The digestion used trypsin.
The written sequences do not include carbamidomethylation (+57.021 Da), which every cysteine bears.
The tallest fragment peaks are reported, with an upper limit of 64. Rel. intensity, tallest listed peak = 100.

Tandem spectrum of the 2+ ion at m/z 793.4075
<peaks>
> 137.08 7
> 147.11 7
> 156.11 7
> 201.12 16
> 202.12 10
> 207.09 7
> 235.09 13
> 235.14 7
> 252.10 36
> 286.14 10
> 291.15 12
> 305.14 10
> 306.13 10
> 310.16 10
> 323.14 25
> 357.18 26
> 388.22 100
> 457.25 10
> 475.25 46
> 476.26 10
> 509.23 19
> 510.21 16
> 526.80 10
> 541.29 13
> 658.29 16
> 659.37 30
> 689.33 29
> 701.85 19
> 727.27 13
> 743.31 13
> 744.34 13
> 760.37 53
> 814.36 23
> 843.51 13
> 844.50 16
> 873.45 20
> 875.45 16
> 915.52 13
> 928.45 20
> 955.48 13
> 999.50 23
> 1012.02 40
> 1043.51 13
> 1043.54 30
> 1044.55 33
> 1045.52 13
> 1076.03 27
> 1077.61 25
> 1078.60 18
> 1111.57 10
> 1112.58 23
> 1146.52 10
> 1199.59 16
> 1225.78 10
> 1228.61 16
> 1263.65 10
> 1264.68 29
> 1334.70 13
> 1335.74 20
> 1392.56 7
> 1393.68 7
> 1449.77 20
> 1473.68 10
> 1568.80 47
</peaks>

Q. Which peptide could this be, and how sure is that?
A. HNAWYAALALSPGSK
Reliability: 0.99

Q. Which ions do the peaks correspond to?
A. 147.11 = y1, 388.22 = y4, 475.25 = y5, 659.37 = y7, 843.51 = y9, 1077.61 = y11, 1263.65 = y12, 1334.70 = y13, 323.14 = b3, 509.23 = b4, 743.31 = b6, 814.36 = b7, 1111.57 = b10

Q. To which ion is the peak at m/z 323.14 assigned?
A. m/z 323.14 is due to b3, that is, the first 3 residues (HNA), charge 1+.

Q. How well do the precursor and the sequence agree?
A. m/z calculated: 793.4097. Resulting error: -2.8 ppm.